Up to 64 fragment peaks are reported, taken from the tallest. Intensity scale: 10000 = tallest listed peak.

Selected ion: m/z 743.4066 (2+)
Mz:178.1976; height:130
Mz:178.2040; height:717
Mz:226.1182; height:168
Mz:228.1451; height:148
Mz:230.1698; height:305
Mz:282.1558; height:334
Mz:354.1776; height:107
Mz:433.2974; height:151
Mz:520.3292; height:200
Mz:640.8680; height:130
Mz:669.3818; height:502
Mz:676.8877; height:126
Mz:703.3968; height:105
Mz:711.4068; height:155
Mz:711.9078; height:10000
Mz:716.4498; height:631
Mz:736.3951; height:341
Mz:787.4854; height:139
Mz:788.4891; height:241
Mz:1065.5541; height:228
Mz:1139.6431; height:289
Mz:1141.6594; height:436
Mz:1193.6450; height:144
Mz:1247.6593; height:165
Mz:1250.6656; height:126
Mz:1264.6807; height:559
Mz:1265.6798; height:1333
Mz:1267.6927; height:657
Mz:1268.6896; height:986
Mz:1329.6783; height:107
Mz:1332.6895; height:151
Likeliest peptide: [Acetyl]-M[Oxidation]RPQQAPVSGK[TMT6plex] 0.90
Monoisotopic mass: 1484.7972 Da; Matched intensity: 10%; Measured neutral mass: 1484.799 Da
Peaks accounted for: y2 = 433.2974; y3 = 520.3292; y5 = 716.4498; y6 = 787.4854; b2-CH4SO = 282.1558; precursor-CH4SO++ = 711.4068; tag ion = 230.1698

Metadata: Sample organism: Mus musculus. Conditions of this sample: run type: fraction series; material: liver; genotype: Hlcs floxed; time: 24 h fasted; tmt mix: eGFP-injected control and iCre-injected Hlcs liver knockout; fraction: 7. Proteins were cut into peptides with trypsin. Data were collected with HCD fragmentation on Orbitrap Fusion Lumos.